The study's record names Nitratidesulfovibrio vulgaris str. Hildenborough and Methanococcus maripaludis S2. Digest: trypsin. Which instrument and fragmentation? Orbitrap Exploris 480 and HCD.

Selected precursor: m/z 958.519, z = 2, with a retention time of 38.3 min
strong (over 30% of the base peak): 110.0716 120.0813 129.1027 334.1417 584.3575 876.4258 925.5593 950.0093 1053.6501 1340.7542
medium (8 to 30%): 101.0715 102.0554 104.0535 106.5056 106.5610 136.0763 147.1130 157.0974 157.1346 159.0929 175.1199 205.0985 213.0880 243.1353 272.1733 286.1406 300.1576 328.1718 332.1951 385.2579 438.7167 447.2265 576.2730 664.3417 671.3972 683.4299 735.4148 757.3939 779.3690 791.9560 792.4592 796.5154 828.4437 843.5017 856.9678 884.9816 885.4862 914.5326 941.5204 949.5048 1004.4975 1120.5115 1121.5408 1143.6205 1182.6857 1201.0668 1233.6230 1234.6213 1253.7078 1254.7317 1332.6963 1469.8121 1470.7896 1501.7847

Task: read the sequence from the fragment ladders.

Precursor at m/z 958.519 and 2+, hence neutral mass 1915.023 Da.

Reading the y ions from the C-terminus, with water plus a proton (19.018) as the start:
y1 175.1199: +156.1021 = R
y2 272.1733: +97.0534 = P
y3 385.2579: +113.0846 = L/I
y5 584.3575: +199.0996 = a gap that fits A + Q (order open)
y6 683.4299: +99.0724 = V
y7 796.5154: +113.0855 = L/I
y8 925.5593: +129.0439 = E
y9 1053.6501: +128.0908 = K
y10 1182.6857: +129.0356 = E
y11 1253.7078: +71.0221 = A
y12 1340.7542: +87.0464 = S
y13 1469.8121: +129.0579 = E
From the last y ion to the whole peptide (MH+): 446.22 = an unassigned stretch

b ladder, read from the N-terminal end, beginning with a proton (1.007):
b2 205.0985: +204.0912 = a gap that fits F + G (order open)
b3 334.1417: +129.0432 = E
b4 447.2265: +113.0848 = L/I
b5 576.2730: +129.0465 = E
b ion 1120.5115: +544.2385 = an unassigned stretch

From these steps alone: [gap 204.0912]ELESAEKELV[gap 199.0996]LPR. L = Leu or Ile.

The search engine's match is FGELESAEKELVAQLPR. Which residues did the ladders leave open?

FG weighs 204.090, for the gap of 204.0912.
AQ weighs 199.096, for the gap of 199.0996.
The peptide's calculated mass is 1915.005 Da.

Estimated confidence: very strong, 99%
Identified fragments:
imm. Q: 101.0715
imm. E: 102.0554
imm. F: 120.0813
y1: 175.1199
b2: 205.0985
int EL: 243.1353
y2: 272.1733
int GEL: 300.1576
b3: 334.1417
y3: 385.2579
b4: 447.2265
b5: 576.2730
y5: 584.3575
y6: 683.4299
y13²⁺: 735.4148
b14-H2O²⁺: 757.3939
y14²⁺: 791.9560
y14²⁺+i: 792.4592
y7: 796.5154
y16²⁺: 884.9816
y16²⁺+i: 885.4862
y8: 925.5593
prec-H2O²⁺: 949.5048
prec-NH3²⁺: 950.0093
y9: 1053.6501
b10: 1120.5115
y10: 1182.6857
b11: 1233.6230
b11+i: 1234.6213
y11: 1253.7078
b12: 1332.6963
y12: 1340.7542
y13: 1469.8121